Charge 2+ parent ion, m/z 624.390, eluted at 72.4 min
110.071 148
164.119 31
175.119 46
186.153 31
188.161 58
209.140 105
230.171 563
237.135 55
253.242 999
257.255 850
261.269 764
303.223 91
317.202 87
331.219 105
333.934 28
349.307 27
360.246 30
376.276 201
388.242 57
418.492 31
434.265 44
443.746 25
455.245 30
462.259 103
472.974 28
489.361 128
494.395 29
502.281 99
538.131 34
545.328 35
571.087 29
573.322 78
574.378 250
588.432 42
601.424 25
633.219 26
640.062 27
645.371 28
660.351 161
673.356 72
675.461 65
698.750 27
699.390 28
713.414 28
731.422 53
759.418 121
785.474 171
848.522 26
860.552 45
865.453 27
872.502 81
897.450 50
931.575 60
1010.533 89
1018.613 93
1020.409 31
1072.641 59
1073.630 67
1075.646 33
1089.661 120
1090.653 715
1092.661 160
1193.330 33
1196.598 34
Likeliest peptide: (+229.16)-SANASVLK(+229.16) (prob. 0.99)
Mods: a TMT 6/10/11-plex tag on the N-terminus and a TMT 6/10/11-plex tag on K8; Backbone bonds with an ion: 7 of 7; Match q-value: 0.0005; Source protein: Rho GTPase-activating protein 8 (MGAL_10B034642, A0A8B6DT77); Residues: 349-356; Species: Mytilus galloprovincialis; Measured neutral mass: 1246.765 Da; Order not shown by the fragments: none
Fragment matches: 230.171: intact tag, 376.276: y1, 660.351: b5, 489.361: y2, 759.418: b6, 502.281: b3, 317.202: b1, 872.502: b7, 573.322: b4, 675.461: y4, 931.575: y7, 388.242: b2, 731.422: a6, 860.552: y6, 588.432: y3, 545.328: a4, 360.246: a2

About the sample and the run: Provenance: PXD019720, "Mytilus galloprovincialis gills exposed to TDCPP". The material is from Mytilus galloprovincialis. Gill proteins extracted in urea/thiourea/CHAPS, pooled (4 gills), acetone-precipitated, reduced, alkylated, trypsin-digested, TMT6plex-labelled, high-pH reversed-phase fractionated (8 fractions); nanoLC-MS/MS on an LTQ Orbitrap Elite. Recorded for this sample: run type: fraction series; material: gills; mixed conditions: control, solvent control (acetone) and TDCPP 10 µg/L at 7 and 28 days; extract: high pH reversed-phase peptide fraction; fraction: fraction 6. The enzyme used for digestion was trypsin. The data come from LTQ Orbitrap Elite.